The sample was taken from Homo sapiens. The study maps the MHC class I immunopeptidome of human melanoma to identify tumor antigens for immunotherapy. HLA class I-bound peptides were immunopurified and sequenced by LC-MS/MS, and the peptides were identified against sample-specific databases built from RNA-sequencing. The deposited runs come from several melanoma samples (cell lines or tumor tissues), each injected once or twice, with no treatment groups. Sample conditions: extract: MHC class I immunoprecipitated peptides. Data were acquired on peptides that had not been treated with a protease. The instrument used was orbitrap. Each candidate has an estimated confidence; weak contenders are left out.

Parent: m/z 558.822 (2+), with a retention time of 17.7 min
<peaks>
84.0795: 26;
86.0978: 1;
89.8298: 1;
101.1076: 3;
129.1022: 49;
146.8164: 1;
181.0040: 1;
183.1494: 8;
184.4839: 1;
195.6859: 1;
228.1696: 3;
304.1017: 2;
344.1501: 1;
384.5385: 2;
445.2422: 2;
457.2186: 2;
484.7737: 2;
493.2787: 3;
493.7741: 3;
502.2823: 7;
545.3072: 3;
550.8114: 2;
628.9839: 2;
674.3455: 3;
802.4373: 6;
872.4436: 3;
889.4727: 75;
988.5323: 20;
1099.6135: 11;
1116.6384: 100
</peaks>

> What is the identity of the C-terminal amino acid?
Leucine or isoleucine [L/I].

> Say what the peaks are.
84.0795	immonium K-NH3
86.0978	immonium L/I
101.1076	a1+
228.1696	b2+
445.2422	y7++
493.2787	b8++
545.3072	y4+
674.3455	y5+
802.4373	y6+
872.4436	y7-NH3+
889.4727	y7+
988.5323	y8+
1116.6384	parent+

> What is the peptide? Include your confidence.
{"KVSKERQEL": "99%"}

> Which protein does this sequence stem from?
Probable helicase senataxin (SETX, Q7Z333), residues 2118 to 2126.

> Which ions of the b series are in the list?
b2 and b8.